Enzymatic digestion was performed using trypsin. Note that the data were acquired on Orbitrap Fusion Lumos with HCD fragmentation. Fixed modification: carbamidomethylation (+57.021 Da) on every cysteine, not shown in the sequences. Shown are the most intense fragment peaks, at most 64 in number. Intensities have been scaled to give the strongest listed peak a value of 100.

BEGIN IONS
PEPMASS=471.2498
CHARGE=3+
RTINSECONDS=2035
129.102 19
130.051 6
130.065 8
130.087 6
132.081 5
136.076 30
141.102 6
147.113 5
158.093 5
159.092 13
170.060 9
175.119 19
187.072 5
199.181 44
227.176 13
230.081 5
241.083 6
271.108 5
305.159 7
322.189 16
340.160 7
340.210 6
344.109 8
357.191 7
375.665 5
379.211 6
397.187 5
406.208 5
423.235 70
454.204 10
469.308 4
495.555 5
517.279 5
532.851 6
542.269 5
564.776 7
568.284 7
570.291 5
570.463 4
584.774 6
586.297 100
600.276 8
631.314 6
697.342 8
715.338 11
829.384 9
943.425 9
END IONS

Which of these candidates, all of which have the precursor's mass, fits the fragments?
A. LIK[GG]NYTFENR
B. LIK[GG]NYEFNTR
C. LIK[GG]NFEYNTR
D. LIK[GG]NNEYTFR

It is D, LIK[GG]NNEYTFR.

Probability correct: 99%
Marked peaks: 136.076 (imm. Y), 158.093 (y1-NH3), 175.119 (y1), 199.181 (a2), 227.176 (b2), 305.159 (y2-NH3), 322.189 (y2), 357.191 (internal K[GG]N), 406.208 (y3-NH3), 423.235 (y3), 469.308 (b3), 568.284 (y4-H2O), 584.774 (y8-NH3 2+), 586.297 (y4), 600.276 (internal K[GG]NNE), 715.338 (y5), 829.384 (y6), 943.425 (y7)